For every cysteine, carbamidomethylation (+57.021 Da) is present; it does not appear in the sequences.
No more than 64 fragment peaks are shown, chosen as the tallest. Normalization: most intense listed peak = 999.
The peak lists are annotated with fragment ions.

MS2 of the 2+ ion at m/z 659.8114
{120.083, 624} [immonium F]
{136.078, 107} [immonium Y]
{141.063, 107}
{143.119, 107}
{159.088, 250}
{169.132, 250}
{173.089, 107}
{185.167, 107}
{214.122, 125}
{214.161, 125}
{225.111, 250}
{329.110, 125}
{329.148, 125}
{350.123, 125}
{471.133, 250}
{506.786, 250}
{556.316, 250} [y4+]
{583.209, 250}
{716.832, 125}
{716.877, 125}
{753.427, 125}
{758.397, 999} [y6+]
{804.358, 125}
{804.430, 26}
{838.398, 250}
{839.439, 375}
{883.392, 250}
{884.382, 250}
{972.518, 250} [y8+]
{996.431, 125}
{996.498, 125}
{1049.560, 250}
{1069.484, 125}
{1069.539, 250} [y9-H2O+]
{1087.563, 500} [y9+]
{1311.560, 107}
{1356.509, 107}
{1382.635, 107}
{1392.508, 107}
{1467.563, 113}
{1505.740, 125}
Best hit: ACDTLAMFVYK, probability 90%
Modified residues: only the fixed ones | Calculated mass: 1317.6097 Da | Precursor mass error: -1.1 ppm | Explained intensity: 35% | Order not shown by the fragments: A1-C2, T4-L5, A6-M7, F8-K11

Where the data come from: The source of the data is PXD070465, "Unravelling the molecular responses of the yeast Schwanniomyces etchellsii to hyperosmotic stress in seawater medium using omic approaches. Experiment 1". Cells lysed, protein cleaned on 1D SDS-PAGE gel, trypsin digestion; nanoLC C18, 45 min gradient, TripleTOF 6600plus in SWATH mode, spectral library from gel slices. Recorded for this sample: organism: Schwanniomyces etchellsii; strain: CECT 11406; material: yeast cells. The peptides come from proteins digested with trypsin. Data acquired on TripleTOF 6600+.